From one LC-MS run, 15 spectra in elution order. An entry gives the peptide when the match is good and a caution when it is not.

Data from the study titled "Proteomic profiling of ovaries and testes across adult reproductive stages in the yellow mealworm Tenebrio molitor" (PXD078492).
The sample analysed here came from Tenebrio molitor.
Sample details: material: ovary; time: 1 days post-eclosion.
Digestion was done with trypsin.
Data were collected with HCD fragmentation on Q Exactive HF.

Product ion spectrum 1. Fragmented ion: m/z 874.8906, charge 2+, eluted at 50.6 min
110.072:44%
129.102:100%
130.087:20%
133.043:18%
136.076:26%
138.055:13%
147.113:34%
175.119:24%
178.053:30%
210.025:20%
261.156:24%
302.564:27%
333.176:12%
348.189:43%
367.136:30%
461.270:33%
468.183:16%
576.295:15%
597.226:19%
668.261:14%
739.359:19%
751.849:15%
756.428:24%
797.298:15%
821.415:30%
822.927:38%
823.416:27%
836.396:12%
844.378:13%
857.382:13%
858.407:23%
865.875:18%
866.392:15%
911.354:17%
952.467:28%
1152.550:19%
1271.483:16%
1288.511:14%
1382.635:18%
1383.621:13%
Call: (+43.01)-GEHTEAEGGVYDISNK
Confidence in the match: moderate, 80%
Close rivals: none
Peak identities: 129.10 y1-H2O; 110.07 Imm-H; 348.19 y3; 147.11 y1; 461.27 y4; 367.14 b3; 821.42 y7-NH3; 952.47 y9; 136.08 Imm-Y; 261.16 y2; 130.09 y1-NH3; 1152.55 y11; 739.36 y6; 597.23 b5; 1382.64 y13; 865.88 precursor-H2O^2; 911.35 b9; 468.18 b4; 797.30 b7; 576.30 y5; 751.85 y14-NH3^2; 1288.51 b12; 668.26 b6

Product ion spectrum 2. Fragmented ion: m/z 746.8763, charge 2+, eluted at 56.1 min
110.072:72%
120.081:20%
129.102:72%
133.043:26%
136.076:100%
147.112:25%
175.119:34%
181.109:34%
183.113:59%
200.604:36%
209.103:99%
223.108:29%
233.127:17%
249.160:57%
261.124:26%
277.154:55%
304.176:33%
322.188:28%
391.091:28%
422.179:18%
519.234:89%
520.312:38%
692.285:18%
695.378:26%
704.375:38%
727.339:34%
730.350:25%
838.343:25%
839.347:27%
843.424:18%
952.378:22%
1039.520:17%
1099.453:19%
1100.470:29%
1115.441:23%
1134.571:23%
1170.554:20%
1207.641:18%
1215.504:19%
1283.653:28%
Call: HALMTWGDKFSAK with an M+1 precursor
Confidence in the match: strong, 85%
Close rivals: none
Peak identities: 209.10 b2; 110.07 Imm-H; 129.10 y1-H2O; 181.11 a2; 304.18 b3-H2O; 1283.65 y11; 322.19 b3; 695.38 y6; 147.11 y1; 1170.55 y10; 120.08 Imm-F; 1039.52 y9

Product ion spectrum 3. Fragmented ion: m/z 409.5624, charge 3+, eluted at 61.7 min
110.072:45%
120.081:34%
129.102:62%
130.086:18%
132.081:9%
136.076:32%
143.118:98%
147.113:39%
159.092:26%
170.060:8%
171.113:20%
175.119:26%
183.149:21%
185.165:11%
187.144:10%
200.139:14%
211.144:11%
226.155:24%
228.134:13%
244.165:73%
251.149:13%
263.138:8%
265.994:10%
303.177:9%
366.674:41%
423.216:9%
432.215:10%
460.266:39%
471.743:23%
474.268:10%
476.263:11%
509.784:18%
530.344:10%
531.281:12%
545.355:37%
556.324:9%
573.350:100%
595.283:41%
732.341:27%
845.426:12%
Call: GILPLHYEGAR with an M+1 precursor
Confidence in the match: very strong, 99%
Close rivals: none
Peak identities: 143.12 a2; 110.07 Imm-H; 366.67 y6^2; 595.28 y5; 136.08 Imm-Y; 732.34 y6; 175.12 y1; 471.74 y8^2; 171.11 b2; 845.43 y7; 303.18 y3; 423.22 y7^2

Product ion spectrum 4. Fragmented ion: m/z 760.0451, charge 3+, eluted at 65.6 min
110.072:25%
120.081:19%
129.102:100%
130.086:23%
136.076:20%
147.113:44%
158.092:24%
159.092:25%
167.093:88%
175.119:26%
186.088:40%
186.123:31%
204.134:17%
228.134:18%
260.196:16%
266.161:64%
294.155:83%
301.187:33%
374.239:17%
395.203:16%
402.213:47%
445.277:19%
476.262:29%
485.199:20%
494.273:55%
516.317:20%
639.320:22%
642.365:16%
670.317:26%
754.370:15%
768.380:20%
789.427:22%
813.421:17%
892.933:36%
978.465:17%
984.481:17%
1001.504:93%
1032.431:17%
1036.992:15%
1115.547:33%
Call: H(+57.02)VTVPGNTDGKNPDSWAANLK
Confidence in the match: weak, 50%
Close rivals: (+57.02)-HVTVPGNTDGKNPDSWAANLK, very weak, 20%
The site of the modification is ambiguous.
Peak identities (best match): 129.10 y1-H2O; 1001.50 y9; 167.09 a1; 294.16 b2; 266.16 a2; 494.27 b4; 147.11 y1; 186.09 internal-AN; 892.93 y17^2; 1115.55 y10; 186.12 internal-GK; 476.26 b4-H2O; 159.09 Imm-W; 110.07 Imm-H; 158.09 internal-AN-CO; 130.09 y1-NH3; 639.32 b12^2; 789.43 y7; 516.32 y5; 485.20 internal-PGNTD; 445.28 y4; 228.13 internal-NL; 984.48 y9-NH3; 978.47 b9; 374.24 y3; 260.20 y2; 395.20 b3; 754.37 precursor-NH3^3

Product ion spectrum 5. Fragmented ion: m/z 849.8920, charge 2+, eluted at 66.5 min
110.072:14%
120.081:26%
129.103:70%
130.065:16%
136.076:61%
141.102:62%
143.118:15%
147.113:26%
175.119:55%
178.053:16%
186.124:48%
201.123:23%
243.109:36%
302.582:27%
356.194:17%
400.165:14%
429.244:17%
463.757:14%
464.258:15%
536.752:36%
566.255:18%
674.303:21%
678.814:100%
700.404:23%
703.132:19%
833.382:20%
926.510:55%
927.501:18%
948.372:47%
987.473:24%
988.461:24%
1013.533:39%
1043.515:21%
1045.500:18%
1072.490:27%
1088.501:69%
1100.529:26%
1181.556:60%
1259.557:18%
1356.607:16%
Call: (+57.02)-YANSYSYVKDFER
Confidence in the match: weak, 40%
Close rivals: none
Peak identities: 136.08 Imm-Y; 175.12 y1; 120.08 Imm-F; 1043.52 y8; 566.26 y4

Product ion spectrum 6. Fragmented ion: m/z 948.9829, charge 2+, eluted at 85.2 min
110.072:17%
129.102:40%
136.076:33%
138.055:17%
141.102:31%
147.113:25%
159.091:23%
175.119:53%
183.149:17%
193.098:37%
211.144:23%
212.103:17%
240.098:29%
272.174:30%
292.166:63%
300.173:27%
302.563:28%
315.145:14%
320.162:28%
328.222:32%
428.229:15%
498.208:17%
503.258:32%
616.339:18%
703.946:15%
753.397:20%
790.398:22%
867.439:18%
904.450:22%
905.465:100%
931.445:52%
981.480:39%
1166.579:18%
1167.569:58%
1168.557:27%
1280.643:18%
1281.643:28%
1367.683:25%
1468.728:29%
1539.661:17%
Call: LWQTSLWNNHIQAER with an M+1 precursor
Confidence in the match: very strong, 99%
Close rivals: none
Peak identities: 1167.57 y9; 175.12 y1; 981.48 y8; 503.26 y4; 272.17 a2; 1468.73 y12; 1281.64 y10 13C; 300.17 b2; 1367.68 y11; 159.09 Imm-W; 790.40 y13-NH3^2; 753.40 y6; 867.44 y7; 616.34 y5; 1280.64 y10; 110.07 Imm-H; 428.23 b3

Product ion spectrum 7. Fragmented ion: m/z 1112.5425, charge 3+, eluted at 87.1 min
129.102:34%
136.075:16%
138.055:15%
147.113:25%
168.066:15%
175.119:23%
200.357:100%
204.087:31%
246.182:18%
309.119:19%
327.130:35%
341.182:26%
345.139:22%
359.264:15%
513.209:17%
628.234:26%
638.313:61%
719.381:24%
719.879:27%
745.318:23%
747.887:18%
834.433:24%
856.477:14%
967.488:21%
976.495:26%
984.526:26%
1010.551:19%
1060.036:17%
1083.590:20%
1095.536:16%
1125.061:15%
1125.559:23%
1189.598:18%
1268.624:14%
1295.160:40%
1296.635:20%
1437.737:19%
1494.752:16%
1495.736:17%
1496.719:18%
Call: ESQWDVPDKPAEPVSSSGPEQVQC(+57.02)SHLLVK with an M+2 precursor
Confidence in the match: strong, 90%
Close rivals: none
Peak identities: 638.31 internal-PDKPAE; 1295.16 y24^2; 327.13 b3-H2O; 129.10 y1-H2O; 719.88 y12^2 13C; 341.18 internal-PDK; 984.53 y8; 976.50 y18^2; 628.23 b5-H2O; 147.11 y1; 719.38 y12^2; 745.32 b6; 1125.56 y21^2 13C; 345.14 b3; 967.49 y8-NH3; 1083.59 y9; 1437.74 y12; 747.89 y13^2; 246.18 y2; 513.21 b4-H2O; 1494.75 y13; 359.26 y3; 1125.06 y21^2; 856.48 y7

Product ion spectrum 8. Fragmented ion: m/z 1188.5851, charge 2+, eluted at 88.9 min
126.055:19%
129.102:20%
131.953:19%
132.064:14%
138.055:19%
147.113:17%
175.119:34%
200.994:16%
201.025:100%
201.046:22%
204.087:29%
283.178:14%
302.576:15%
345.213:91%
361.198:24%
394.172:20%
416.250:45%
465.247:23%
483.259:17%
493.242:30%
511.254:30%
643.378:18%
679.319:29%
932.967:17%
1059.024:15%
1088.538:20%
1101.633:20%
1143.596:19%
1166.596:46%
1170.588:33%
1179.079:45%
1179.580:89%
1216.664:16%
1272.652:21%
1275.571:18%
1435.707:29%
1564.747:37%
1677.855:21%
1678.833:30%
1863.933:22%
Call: EAGPGVWIEYEQKEDQVAPTK with an M+2 precursor
Confidence in the match: very strong, 99%
Close rivals: none
Peak identities: 345.21 y3; 1179.58 precursor-NH3^2 13C; 416.25 y4; 1179.08 precursor-NH3^2; 1564.75 y13; 511.25 b6; 493.24 b6-H2O; 679.32 b7-H2O; 1435.71 y12; 1863.93 y15; 1272.65 y11; 1677.86 y14; 394.17 b5-H2O; 129.10 y1-H2O; 1143.60 y10; 643.38 y6; 483.26 a6; 147.11 y1; 1059.02 y18^2

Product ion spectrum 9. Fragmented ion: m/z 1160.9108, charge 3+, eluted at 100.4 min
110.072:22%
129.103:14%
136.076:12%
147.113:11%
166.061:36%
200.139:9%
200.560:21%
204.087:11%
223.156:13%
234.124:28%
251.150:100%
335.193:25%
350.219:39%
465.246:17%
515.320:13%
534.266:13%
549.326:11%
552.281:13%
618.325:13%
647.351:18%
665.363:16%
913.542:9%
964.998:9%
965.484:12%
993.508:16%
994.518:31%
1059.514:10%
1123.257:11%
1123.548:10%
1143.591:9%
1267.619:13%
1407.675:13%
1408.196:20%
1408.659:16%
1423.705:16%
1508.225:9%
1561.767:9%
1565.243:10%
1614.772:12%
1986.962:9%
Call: IHVDSISSGYVTAYGPGLTHGVSGEPSNFTISTK with an M+2 precursor
Confidence in the match: strong, 90%
Close rivals: none
Peak identities: 251.15 b2; 350.22 b3; 994.52 y9; 335.19 y3; 110.07 Imm-H; 647.35 b6-H2O; 465.25 b4; 1423.71 y14; 993.51 y20^2; 665.36 b6; 129.10 y1-H2O; 223.16 a2; 552.28 b5; 1267.62 y12; 1407.68 y28^2; 534.27 b5-H2O; 136.08 Imm-Y; 1614.77 y32^2; 147.11 y1; 549.33 y5; 1123.55 y10; 1059.51 b10; 1565.24 y31^2; 965.00 y19^2

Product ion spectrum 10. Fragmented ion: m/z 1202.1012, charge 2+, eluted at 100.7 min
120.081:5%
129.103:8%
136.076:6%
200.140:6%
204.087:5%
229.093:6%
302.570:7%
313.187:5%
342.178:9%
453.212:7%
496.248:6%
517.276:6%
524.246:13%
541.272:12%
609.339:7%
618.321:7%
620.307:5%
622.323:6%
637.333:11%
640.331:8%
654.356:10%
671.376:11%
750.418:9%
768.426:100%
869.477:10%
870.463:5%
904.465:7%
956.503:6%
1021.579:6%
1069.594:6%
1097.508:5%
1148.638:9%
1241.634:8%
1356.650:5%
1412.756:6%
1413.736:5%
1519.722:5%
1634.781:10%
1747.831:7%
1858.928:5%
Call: IAQNNIIDYDGDLSTPPGLQEK with an M+2 precursor
Confidence in the match: very strong, 99%
Close rivals: none
Peak identities: 768.43 y7; 524.25 b5-NH3; 541.27 b5; 637.33 b6-NH3; 671.38 y6; 654.36 b6; 869.48 y8; 750.42 b7-NH3; 342.18 internal-NNI; 1241.63 y12; 129.10 y1-H2O; 1747.83 y16; 956.50 y9; 1069.59 y10; 229.09 internal-NN; 136.08 Imm-Y; 313.19 b3; 1519.72 y14; 1356.65 y13

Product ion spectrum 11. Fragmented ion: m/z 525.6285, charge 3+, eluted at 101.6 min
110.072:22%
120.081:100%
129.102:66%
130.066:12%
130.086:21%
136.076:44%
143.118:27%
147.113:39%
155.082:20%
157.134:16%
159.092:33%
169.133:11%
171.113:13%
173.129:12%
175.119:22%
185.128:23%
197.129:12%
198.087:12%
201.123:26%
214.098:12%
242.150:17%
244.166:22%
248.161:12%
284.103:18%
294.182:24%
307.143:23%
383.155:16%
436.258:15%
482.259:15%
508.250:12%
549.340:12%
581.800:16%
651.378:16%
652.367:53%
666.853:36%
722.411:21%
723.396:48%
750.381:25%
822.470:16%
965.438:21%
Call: EAAPGIEKDLLAAFK with an M+2 precursor
Confidence in the match: strong, 90%
Close rivals: none
Peak identities: 120.08 Imm-F; 129.10 y1-H2O; 147.11 y1; 294.18 y2; 130.09 y1-NH3; 722.41 y14^2; 651.38 y12^2; 436.26 y4; 549.34 y5

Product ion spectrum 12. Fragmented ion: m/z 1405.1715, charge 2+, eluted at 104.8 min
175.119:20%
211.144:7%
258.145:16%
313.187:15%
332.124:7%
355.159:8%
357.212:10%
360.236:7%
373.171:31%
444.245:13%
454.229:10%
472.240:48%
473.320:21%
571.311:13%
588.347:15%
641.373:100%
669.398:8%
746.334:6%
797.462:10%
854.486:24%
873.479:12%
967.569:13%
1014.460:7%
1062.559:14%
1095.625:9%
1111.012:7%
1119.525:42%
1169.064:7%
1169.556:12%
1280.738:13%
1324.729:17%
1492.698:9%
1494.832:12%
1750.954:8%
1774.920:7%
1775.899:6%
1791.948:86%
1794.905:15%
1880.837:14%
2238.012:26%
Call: VDTGVVPLFGSEDEC(+57.02)TTQGLDDLGKR with an M+1 precursor
Confidence in the match: strong, 90%
Close rivals: none
Peak identities: 472.24 b5; 1119.53 y20^2; 373.17 b4; 2238.01 y20; 473.32 y4; 175.12 y1; 258.15 internal-TGV; 588.35 y5; 1880.84 y17; 444.25 a5; 571.31 b6; 873.48 y8; 357.21 internal-TGVV; 454.23 b5-H2O; 1492.70 y13; 355.16 b4-H2O; 1169.06 y21^2; 360.24 y3; 211.14 internal-PL; 1111.01 y20-NH3^2; 1014.46 y18^2

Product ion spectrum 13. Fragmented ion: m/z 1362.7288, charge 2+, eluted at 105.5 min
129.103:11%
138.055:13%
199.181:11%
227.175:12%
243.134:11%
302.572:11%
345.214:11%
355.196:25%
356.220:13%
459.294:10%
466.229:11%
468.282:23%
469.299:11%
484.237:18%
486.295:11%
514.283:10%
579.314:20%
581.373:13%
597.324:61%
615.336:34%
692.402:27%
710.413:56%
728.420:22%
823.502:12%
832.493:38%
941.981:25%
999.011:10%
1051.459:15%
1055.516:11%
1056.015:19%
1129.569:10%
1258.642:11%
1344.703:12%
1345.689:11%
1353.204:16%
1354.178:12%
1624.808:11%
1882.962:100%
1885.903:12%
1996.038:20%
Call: LLESATIIPATNQIEC(+57.02)HPYLAQLK with an M+1 precursor
Confidence in the match: strong, 90%
Close rivals: none
Peak identities: 1882.96 y16; 597.32 b6-H2O; 710.41 b7-H2O; 832.49 y7; 615.34 b6; 941.98 y16^2; 728.42 b7; 1996.04 y17; 1353.20 precursor-H2O^2; 356.22 b3; 823.50 b8-H2O; 227.18 b2; 1258.64 y10; 243.13 internal-LE; 129.10 y1-H2O; 199.18 a2; 486.30 a5; 1129.57 y9; 459.29 y4; 514.28 b5

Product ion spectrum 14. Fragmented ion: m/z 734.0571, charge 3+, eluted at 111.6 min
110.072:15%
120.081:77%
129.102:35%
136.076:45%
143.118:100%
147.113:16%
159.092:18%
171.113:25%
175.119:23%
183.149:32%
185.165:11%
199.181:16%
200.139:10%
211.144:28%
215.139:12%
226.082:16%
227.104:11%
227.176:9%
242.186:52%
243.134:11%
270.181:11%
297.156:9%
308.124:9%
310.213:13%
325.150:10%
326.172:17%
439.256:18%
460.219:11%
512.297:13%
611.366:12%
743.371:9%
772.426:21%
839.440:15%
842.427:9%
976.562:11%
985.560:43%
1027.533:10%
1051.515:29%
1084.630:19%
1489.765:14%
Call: AVLENEPSFQVGGFIVSHLR with an M+1 precursor
Confidence in the match: strong, 90%
Close rivals: none
Peak identities: 143.12 a2; 120.08 Imm-F; 985.56 y9; 171.11 b2; 175.12 y1; 772.43 y14^2; 1084.63 y10; 110.07 Imm-H; 512.30 y4; 215.14 internal-LE-CO; 611.37 y5; 227.10 internal-EP; 243.13 internal-LE; 460.22 internal-PSFQ

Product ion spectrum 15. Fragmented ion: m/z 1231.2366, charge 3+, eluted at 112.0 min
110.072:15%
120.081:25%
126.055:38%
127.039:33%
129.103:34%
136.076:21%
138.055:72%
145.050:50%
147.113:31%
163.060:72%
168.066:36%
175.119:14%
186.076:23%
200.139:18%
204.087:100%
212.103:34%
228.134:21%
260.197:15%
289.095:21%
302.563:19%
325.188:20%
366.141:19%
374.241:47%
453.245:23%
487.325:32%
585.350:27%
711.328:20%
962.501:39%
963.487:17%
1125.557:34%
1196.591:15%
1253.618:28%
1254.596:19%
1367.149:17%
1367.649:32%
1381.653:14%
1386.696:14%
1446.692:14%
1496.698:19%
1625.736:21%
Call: C(+57.02)QTSSVNGFGTLTC(+57.02)PNIQVEDQGAYSC(+57.02)EVINIK with an M+2 precursor
Confidence in the match: moderate, 80%
Close rivals: C(+57.02)QTSSVN(+0.98)GFGTLTC(+57.02)PNIQVEDQGAYSC(+57.02)EVINIK with an M+1 precursor, very weak, 5%
Deamidation and a 13C precursor both add about 1 Da.
Peak identities (best match): 374.24 y3; 962.50 y8; 129.10 y1-H2O; 1125.56 y9; 487.33 y4; 147.11 y1; 1253.62 y11; 120.08 Imm-F; 453.25 internal-PNIQ; 289.10 b2; 1625.74 y14; 136.08 Imm-Y; 325.19 internal-PNI; 1496.70 y13; 1196.59 y10; 260.20 y2; 1381.65 y12